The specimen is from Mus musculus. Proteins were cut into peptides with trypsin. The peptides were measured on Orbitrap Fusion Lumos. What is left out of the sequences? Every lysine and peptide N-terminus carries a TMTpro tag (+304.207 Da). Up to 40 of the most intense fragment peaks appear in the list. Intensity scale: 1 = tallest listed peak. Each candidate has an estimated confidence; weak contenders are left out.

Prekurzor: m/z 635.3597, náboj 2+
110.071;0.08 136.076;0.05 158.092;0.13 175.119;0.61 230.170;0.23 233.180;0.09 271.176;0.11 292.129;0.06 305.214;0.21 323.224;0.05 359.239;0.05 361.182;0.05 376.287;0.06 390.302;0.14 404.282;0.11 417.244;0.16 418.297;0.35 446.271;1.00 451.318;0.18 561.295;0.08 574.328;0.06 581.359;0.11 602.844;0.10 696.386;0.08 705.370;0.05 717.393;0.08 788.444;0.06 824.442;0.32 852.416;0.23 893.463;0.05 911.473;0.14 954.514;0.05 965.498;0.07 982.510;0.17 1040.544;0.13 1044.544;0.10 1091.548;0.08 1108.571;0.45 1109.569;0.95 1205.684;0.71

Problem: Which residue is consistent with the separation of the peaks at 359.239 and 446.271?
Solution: The gap comes to 87.032. The residue that fits is serine (S), residue mass 87.032.

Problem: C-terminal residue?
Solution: Arginine (R).

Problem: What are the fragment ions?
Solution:
- 136.076: immonium Y
- 158.092: y1-NH3
- 175.119: y1
- 271.176: y2-NH3
- 292.129: internal YQ
- 305.214: intact tag
- 359.239: y3
- 390.302: a1
- 418.297: b1
- 446.271: y4
- 561.295: y5
- 581.359: b2
- 824.442: b4
- 852.416: y7
- 893.463: b5-H2O
- 911.473: b5
- 954.514: a6
- 982.510: b6

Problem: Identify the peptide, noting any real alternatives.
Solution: {"IYQDSALR": "very strong, 99%"}